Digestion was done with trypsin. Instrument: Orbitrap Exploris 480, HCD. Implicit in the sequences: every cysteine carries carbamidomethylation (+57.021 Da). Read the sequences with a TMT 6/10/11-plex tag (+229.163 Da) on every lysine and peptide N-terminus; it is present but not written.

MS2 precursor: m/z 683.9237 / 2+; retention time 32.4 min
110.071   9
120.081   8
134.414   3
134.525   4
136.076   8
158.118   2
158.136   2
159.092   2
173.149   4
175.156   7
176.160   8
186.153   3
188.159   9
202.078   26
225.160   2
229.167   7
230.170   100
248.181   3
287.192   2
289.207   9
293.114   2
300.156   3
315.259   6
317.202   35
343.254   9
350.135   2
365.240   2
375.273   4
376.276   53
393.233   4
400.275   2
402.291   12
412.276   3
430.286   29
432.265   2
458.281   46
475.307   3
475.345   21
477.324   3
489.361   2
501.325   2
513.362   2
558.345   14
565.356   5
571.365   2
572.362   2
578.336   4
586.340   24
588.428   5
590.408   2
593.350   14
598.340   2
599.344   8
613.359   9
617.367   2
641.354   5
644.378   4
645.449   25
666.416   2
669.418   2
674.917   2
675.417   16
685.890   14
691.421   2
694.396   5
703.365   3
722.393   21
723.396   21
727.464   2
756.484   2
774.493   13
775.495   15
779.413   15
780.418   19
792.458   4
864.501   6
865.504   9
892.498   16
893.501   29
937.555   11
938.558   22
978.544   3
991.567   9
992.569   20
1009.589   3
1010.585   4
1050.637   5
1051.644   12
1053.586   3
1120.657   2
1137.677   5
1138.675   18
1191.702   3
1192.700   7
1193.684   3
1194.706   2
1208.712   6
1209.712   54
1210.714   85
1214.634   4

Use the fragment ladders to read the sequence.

The precursor appears at m/z 683.9237 with charge 2+; its neutral mass is 1365.833 Da.

Reading the y ions from the C-terminus, with water plus a proton (19.018) as the start:
y1 376.276: +357.258 = K(+229.16)
y2 475.345: +99.069 = V
y3 588.428: +113.083 = L/I
y4 645.449: +57.021 = G
y5 774.493: +129.044 = E
y6 937.555: +163.062 = Y
y7 1050.637: +113.082 = L/I
Mass difference, last y ion to MH+: 316.20 = S with the terminal +229.16

From the N-terminus, the b series, with one proton (1.007) as its origin:
b1 317.202: +316.195 = S with the terminal +229.16
b2 430.286: +113.084 = L/I
b3 593.350: +163.064 = Y
b4 722.393: +129.043 = E
b5 779.413: +57.020 = G
b6 892.498: +113.085 = L/I
b7 991.567: +99.069 = V
MH+ - H2O - last b ion: 357.26 = K(+229.16)

Match = SLYEGLVK, mass (calc.) = 1365.827 Da. Telling L from I takes more than these masses.

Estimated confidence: high, 99%
Annotated peaks: y1 at 376.276; y2 at 475.345; y3 at 588.428; y4 at 645.449; y5 at 774.493; y6 at 937.555; y7 at 1050.637; b1 at 317.202; b2 at 430.286; b3 at 593.350; b4 at 722.393; b5 at 779.413; b6 at 892.498; b7 at 991.567; y5-H2O at 756.484; b2-H2O at 412.276; a1 at 289.207; a2 at 402.291; a3 at 565.356; a4 at 694.396; a6 at 864.501; parent-H2O++ at 674.917; int EGL at 300.156; int YEG at 350.135; Y immonium at 136.076; intact tag at 230.170